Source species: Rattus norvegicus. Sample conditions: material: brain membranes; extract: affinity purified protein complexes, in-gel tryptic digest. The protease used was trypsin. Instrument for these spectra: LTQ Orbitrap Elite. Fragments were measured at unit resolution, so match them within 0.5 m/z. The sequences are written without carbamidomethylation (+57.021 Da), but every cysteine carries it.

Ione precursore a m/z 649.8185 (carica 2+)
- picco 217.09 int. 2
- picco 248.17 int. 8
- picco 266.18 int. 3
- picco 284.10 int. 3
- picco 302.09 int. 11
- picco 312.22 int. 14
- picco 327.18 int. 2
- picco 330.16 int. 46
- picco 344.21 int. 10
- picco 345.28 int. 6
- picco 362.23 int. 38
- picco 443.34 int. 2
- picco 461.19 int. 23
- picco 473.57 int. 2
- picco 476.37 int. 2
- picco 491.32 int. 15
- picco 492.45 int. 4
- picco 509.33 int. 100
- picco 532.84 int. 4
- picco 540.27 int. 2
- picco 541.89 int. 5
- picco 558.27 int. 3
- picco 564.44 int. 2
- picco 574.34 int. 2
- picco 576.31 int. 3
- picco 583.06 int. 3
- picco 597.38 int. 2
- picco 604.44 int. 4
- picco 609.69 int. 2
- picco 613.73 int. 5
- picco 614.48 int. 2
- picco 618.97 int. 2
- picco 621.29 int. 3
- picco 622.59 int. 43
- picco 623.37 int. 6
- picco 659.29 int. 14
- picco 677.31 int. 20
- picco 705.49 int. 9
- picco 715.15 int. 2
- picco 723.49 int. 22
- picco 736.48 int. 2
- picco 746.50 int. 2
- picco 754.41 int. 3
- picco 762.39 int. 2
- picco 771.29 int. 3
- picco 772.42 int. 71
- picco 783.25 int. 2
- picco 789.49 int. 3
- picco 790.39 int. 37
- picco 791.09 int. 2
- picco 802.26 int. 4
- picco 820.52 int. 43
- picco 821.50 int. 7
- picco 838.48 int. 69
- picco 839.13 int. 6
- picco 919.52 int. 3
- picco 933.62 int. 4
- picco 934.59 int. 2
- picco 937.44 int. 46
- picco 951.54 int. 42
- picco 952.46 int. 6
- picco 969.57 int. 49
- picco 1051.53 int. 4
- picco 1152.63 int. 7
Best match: (+27.99)-STLMDTLFNTK
Assignment confidence: strong, 85%
Modifications: formylation on the N-terminus; Theoretical neutral mass: 1297.6224 Da; Precursor error: +0.0 ppm; Intensity explained: 79%; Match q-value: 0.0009; Precursor neutral mass: 1297.622 Da; Order not shown by the fragments: S1-T2
Annotated peaks:
- picco 217.09 int. 2 b2
- picco 248.17 int. 8 y2
- picco 266.18 int. 3 unassigned
- picco 284.10 int. 3 unassigned
- picco 302.09 int. 11 a3
- picco 312.22 int. 14 b3-H2O
- picco 327.18 int. 2 unassigned
- picco 330.16 int. 46 b3
- picco 344.21 int. 10 y3-H2O
- picco 345.28 int. 6 unassigned
- picco 362.23 int. 38 y3
- picco 443.34 int. 2 unassigned
- picco 461.19 int. 23 b4
- picco 473.57 int. 2 unassigned
- picco 476.37 int. 2 unassigned
- picco 491.32 int. 15 y4-H2O
- picco 492.45 int. 4 y4-H2O M+1
- picco 509.33 int. 100 y4
- picco 532.84 int. 4 y9-H2O++
- picco 540.27 int. 2 unassigned
- picco 541.89 int. 5 y9++
- picco 558.27 int. 3 b5-H2O
- picco 564.44 int. 2 unassigned
- picco 574.34 int. 2 unassigned
- picco 576.31 int. 3 b5
- picco 583.06 int. 3 unassigned
- picco 597.38 int. 2 unassigned
- picco 604.44 int. 4 y5-H2O
- picco 609.69 int. 2 unassigned
- picco 613.73 int. 5 unassigned
- picco 614.48 int. 2 unassigned
- picco 618.97 int. 2 unassigned
- picco 621.29 int. 3 unassigned
- picco 622.59 int. 43 y5
- picco 623.37 int. 6 unassigned
- picco 659.29 int. 14 b6-H2O
- picco 677.31 int. 20 b6
- picco 705.49 int. 9 y6-H2O
- picco 715.15 int. 2 unassigned
- picco 723.49 int. 22 y6
- picco 736.48 int. 2 unassigned
- picco 746.50 int. 2 unassigned
- picco 754.41 int. 3 unassigned
- picco 762.39 int. 2 unassigned
- picco 771.29 int. 3 unassigned
- picco 772.42 int. 71 b7-H2O
- picco 783.25 int. 2 unassigned
- picco 789.49 int. 3 unassigned
- picco 790.39 int. 37 b7
- picco 791.09 int. 2 unassigned
- picco 802.26 int. 4 unassigned
- picco 820.52 int. 43 unassigned
- picco 821.50 int. 7 unassigned
- picco 838.48 int. 69 y7
- picco 839.13 int. 6 unassigned
- picco 919.52 int. 3 b8-H2O
- picco 933.62 int. 4 unassigned
- picco 934.59 int. 2 unassigned
- picco 937.44 int. 46 b8
- picco 951.54 int. 42 unassigned
- picco 952.46 int. 6 unassigned
- picco 969.57 int. 49 y8
- picco 1051.53 int. 4 b9
- picco 1152.63 int. 7 b10